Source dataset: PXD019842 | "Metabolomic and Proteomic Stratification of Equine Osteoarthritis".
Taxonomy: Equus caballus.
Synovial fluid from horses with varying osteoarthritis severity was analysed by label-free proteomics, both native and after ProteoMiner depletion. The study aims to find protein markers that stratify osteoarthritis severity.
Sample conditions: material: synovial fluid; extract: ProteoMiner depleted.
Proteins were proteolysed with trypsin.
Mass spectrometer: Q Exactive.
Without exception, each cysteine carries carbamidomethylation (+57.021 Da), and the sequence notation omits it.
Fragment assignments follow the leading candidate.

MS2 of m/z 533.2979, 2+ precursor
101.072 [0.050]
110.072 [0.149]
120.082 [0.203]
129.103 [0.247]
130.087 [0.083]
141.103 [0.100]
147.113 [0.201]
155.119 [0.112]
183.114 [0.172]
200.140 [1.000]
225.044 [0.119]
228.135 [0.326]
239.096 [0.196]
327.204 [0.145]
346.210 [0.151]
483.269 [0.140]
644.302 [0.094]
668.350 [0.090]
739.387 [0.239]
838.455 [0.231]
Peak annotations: imm H (110.072) | y1-H2O (129.103) | y1-NH3 (130.087) | y1 (147.113) | a2 (200.140) | b2 (228.135) | b3 (327.204) | y4 (346.210) | y5 (483.269) | y7 (668.350) | y8 (739.387) | y9 (838.455)
First choice: NLVANAHGAAK
Conf.: very strong, 99%
Mods: none; Chemical formula: C45H76N16O14; Calculated monoisotopic mass: 1064.5727 Da; Share of listed intensity explained: 74%; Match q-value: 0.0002; Protein: Perilipin-4 (PLIN4, A0A3Q2LFC7); Species: Equus caballus; Observed mass: 1064.581 Da; Order not shown by the fragments: N1-L2, N5-A6, G8-A10